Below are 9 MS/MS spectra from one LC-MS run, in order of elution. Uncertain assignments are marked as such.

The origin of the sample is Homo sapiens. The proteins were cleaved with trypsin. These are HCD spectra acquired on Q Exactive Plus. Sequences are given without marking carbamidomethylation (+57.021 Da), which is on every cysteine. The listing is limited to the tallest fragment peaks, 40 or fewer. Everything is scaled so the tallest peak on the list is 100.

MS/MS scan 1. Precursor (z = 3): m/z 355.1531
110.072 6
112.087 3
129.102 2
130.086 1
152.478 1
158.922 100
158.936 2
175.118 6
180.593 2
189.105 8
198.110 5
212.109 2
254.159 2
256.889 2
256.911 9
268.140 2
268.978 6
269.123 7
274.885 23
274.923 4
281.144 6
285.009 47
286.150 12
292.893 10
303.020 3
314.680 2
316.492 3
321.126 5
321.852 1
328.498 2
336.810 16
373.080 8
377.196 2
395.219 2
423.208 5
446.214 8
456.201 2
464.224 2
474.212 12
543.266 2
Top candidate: unidentified
Measured neutral mass: 1062.437 Da

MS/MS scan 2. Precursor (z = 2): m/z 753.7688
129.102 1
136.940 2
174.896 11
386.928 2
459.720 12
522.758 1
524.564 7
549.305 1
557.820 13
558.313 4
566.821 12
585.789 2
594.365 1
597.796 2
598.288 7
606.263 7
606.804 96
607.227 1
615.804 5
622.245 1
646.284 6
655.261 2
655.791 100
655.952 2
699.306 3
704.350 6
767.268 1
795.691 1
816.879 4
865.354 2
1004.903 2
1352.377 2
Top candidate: no peptide assigned
Measured neutral mass: 1505.523 Da

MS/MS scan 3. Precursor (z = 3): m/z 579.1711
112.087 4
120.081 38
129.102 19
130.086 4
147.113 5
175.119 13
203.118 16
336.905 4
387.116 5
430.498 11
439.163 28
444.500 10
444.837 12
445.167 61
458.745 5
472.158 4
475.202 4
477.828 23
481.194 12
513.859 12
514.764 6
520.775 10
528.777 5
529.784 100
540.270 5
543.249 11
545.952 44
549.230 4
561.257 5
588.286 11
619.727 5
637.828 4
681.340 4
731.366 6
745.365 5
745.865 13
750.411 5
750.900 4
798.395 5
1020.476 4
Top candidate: not identified
Measured neutral mass: 1734.491 Da

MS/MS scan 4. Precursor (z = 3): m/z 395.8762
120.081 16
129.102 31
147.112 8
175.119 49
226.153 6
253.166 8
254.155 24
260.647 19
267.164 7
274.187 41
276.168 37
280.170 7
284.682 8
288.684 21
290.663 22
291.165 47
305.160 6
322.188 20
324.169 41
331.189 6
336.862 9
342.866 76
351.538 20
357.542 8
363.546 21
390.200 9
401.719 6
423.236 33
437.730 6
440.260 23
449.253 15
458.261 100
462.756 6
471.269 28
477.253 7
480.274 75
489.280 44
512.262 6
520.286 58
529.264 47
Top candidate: KIRT[+79.9663]SPTFR
Confidence: 0.90
Calculated monoisotopic mass: 1184.6067 Da
Precursor error: +0.1 ppm
Measured neutral mass: 1184.607 Da
Assignments: 175.119 = y1, 322.188 = y2, 423.236 = y3, 520.286 = y4, 260.647 = y4++, 529.264 = y8++, 305.160 = y2-NH3, 480.274 = y8-H3PO4++, 284.682 = b5-H3PO4++, 390.200 = precursor-NH3+++, 120.081 = imm(F)

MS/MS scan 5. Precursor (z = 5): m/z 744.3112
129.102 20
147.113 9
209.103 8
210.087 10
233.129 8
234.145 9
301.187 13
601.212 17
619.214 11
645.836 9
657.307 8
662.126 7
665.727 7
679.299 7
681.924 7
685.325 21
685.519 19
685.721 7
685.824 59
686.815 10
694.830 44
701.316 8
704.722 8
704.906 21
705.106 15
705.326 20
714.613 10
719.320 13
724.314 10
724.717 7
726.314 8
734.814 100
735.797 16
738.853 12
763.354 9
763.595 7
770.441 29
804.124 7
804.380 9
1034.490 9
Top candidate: no confident match
Measured neutral mass: 3716.520 Da

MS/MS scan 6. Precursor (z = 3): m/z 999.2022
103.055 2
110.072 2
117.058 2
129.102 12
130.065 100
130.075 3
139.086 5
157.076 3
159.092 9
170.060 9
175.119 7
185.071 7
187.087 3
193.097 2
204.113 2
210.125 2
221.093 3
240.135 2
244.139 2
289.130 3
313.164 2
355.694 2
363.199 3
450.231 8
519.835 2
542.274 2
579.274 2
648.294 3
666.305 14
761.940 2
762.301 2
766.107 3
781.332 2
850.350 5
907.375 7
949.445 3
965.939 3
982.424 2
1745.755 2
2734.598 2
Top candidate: no confident match
Measured neutral mass: 2994.585 Da

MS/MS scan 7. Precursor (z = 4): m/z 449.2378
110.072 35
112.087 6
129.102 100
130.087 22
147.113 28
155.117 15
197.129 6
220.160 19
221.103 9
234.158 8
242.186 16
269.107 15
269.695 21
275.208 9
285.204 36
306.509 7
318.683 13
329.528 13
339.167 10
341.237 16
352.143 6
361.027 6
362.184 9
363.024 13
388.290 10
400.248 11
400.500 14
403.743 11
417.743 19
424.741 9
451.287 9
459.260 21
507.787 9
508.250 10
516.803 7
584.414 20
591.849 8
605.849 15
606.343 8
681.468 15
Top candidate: SYADLETYSTKFLKK
Confidence: 0.60
Not ruled out: something else (confidence 0.40)
Measured neutral mass: 1792.922 Da
Assignments: 147.113 = y1, 275.208 = y2, 388.290 = y3, 129.102 = y1-H2O, 130.087 = y1-NH3

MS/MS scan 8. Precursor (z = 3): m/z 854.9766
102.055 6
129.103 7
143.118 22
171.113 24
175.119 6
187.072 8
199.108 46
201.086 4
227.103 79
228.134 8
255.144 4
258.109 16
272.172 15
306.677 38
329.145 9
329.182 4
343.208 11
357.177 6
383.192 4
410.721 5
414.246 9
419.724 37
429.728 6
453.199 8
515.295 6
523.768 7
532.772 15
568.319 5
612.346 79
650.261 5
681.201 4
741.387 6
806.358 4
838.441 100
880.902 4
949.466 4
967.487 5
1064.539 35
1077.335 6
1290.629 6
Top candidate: unassigned
Measured neutral mass: 2561.908 Da

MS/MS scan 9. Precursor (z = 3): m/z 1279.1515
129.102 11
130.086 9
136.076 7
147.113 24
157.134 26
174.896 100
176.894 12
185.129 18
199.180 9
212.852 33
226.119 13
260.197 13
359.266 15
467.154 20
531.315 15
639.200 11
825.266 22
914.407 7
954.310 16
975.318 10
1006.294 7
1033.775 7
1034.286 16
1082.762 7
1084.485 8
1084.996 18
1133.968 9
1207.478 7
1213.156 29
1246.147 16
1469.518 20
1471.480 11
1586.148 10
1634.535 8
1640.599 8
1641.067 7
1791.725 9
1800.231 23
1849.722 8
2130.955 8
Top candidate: no confident match
Measured neutral mass: 3834.433 Da